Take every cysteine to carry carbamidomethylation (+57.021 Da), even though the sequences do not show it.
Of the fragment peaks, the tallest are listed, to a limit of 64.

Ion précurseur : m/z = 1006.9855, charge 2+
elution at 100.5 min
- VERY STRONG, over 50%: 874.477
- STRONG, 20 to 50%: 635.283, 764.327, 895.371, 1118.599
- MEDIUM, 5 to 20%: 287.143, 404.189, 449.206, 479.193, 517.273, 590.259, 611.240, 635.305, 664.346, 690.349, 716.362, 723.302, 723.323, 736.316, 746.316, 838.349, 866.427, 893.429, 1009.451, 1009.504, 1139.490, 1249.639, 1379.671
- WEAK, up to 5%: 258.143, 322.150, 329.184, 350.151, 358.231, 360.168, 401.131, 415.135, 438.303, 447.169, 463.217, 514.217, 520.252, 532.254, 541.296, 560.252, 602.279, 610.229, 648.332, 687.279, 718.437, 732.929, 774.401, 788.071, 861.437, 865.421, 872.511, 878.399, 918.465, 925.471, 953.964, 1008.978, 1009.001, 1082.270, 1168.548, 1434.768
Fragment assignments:
ion	m/z
y(7)+	874.477
y(9)+	1118.599
b(7)+	895.371
b(6)+	764.327
b(5)+	635.283
y(10)+	1249.639
y(5)+	664.346
y(4)+	517.273
y(3)+	404.189
b(4)+	449.206
b(9)+	1139.490
int YWE	479.193
b(6)-H2O+	746.316
int WEMI	560.252
int YW	350.151
a(3)+	258.143
int WEM	447.169
ID: EGVYWEMIMPLFIDNR
Confidence: 0.99
Modifications: none | Elemental formula: C93H137N21O25S2 | Precursor error: +1.4 ppm | Observed mass: 2011.956 Da

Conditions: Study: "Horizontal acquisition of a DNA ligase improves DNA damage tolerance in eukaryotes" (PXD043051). Source species: Adineta vaga. Soluble protein extraction by Dounce lysis, dialysis, FASP tryptic digestion, nanoUHPLC (C18 25 cm) on timsTOF Pro (Bruker) nanoLC-MS/MS. Experimental condition: material: whole animal soluble protein extract. Cleavage enzyme: trypsin. These spectra were measured on timsTOF Pro.